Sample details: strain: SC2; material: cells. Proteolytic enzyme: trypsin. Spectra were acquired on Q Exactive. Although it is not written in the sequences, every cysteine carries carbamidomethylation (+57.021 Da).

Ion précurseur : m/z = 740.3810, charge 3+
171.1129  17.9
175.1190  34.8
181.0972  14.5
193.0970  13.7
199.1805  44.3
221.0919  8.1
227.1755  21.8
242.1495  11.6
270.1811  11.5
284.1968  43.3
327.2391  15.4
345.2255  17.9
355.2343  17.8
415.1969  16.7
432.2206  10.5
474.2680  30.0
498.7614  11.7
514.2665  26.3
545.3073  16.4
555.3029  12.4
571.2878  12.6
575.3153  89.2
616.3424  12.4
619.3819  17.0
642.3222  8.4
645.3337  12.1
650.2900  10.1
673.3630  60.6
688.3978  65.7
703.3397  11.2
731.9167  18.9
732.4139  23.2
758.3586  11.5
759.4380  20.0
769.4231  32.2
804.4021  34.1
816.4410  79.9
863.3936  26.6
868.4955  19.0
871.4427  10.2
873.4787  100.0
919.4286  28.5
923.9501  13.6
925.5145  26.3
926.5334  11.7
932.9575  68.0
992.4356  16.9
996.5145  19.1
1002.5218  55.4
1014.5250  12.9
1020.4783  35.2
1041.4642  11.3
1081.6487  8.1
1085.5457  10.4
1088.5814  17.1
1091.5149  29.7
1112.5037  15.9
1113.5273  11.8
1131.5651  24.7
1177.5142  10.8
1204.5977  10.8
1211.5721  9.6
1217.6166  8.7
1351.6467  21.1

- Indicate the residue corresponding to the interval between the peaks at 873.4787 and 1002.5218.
  The observed gap, 129.0431, agrees with the residue mass of glutamate (E), 129.0426.

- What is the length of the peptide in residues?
  Its length is 22 residues.

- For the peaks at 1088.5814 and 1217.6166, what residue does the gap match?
  Taking the difference yields 129.0352, in agreement with glutamate (E), residue mass 129.0426.

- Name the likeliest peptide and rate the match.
  LIGAPPGYVGYEEGGALTEAVR
How sure: 0.99

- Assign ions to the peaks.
  175.1190 is y1+ +R, 345.2255 is y3+ +AV, 474.2680 is y4+ +E, 575.3153 is y5+ +T, 688.3978 is y6+ +L, 759.4380 is y7+ +A, 873.4787 is y9+ +GG, 1002.5218 is y10+ +E, 1131.5651 is y11+ +E, 1351.6467 is y13+ +GY, 932.9575 is y18++, 227.1755 is b2+ +LI, 284.1968 is b3+ +G, 355.2343 is b4+ +A, 769.4231 is b8+, 868.4955 is b9+ +V, 925.5145 is b10+ +G, 1088.5814 is b11+ +Y, 1217.6166 is b12+ +E, 923.9501 is y18-H2O++, 199.1805 is a2+, 327.2391 is a4+, 171.1129 is int(IG), 193.0970 is int(GY-CO), 221.0919 is int(GY), 242.1495 is int(IGA), 415.1969 is int(PPGY), 514.2665 is int(PPGYV), 571.2878 is int(PPGYVG)
Looks chimeric with: IPSAVGYQPTLATDMGALQER [z=3] - 432.2206 is y3+, 545.3073 is y4+, 616.3424 is y5+, 673.3630 is y6+, 804.4021 is y7+, 919.4286 is y8+, 1014.5250 is b10+, 1020.4783 is y9+, 1091.5149 is y10+, 1204.5977 is y11+